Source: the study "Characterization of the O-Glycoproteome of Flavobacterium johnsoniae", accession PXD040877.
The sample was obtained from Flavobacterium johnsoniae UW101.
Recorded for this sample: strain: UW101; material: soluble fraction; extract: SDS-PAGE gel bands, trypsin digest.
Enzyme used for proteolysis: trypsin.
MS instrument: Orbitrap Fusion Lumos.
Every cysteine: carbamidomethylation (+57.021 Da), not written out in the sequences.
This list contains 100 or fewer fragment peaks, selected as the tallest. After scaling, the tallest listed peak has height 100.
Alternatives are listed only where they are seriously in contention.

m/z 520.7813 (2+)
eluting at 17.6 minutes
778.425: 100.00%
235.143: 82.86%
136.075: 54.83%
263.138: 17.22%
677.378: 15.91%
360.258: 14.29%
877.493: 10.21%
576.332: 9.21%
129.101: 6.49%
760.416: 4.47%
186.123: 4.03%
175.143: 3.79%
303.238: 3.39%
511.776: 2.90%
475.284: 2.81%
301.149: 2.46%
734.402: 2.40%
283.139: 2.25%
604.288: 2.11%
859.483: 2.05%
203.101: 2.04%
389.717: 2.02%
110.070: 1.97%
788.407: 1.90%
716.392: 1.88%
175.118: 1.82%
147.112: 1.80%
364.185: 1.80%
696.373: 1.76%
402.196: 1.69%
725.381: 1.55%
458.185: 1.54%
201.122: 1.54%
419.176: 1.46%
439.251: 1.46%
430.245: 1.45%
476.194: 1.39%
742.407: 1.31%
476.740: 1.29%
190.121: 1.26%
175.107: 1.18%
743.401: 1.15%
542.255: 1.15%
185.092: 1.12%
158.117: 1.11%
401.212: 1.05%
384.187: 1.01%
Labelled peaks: y7 778.425, a2 235.143, immonium Y 136.075, b2 263.138, y6 677.378, y3 360.258, y8 877.493, y5 576.332, y1-H2O 129.101, y7-H2O 760.416, y2 303.238, parent-H2O²⁺ 511.776, y4 475.284, y8-H2O 859.483, TT internal 203.101, y7²⁺ 389.717, y1 147.112, b3 364.185, VT internal 201.122, TTTD internal 419.176, y8²⁺ 439.251, y8-H2O²⁺ 430.245, TT-CO internal 175.107, TT-H2O internal 185.092
Suggested sequence: YVTTTDGK[Dimethyl]K
Probability: 0.85
Other possibilities: none
Mods: dimethylation on K8
Elemental formula: C46H77N11O16
Precursor mass error: -6.7 ppm
Share of listed intensity explained: 89%
Backbone bonds with an ion: 8 of 8
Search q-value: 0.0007
Protein's organism: Flavobacterium johnsoniae
Measured neutral mass: 1039.548 Da
Order not fixed by the main ion series: none